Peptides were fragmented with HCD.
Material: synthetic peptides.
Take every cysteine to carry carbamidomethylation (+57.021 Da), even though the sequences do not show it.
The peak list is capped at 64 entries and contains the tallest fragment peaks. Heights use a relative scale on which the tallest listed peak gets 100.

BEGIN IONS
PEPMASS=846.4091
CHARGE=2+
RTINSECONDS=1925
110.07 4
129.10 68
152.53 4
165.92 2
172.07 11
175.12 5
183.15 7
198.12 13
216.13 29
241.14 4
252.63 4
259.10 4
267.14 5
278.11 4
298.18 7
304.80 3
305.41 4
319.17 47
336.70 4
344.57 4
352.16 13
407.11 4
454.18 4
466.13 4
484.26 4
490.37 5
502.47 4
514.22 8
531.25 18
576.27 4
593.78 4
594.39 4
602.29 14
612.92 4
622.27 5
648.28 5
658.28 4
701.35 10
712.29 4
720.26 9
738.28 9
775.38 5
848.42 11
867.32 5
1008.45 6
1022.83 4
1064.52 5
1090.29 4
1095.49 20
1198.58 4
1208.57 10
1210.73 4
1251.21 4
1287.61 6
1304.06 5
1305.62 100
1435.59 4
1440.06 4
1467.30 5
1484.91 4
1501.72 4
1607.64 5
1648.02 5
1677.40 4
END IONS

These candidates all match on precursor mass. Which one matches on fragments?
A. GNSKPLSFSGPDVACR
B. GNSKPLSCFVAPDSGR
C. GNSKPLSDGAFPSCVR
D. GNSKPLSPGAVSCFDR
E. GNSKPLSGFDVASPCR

Pick B, GNSKPLSCFVAPDSGR. b and y ion matches: 8 for A, 13 for B, 8 for C, 8 for D and 8 for E.

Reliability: secure, 99%
Interpreted peaks:
b2: 172.07
y1: 175.12
int. SK-18: 198.12
int. SK: 216.13
b3: 259.10
int. PLS: 298.18
y3: 319.17
b5: 484.26
y5-17: 514.22
y5: 531.25
y6: 602.29
y7: 701.35
y8: 848.42
y9: 1008.45
y10: 1095.49
y11: 1208.57
y12-18: 1287.61
y12: 1305.62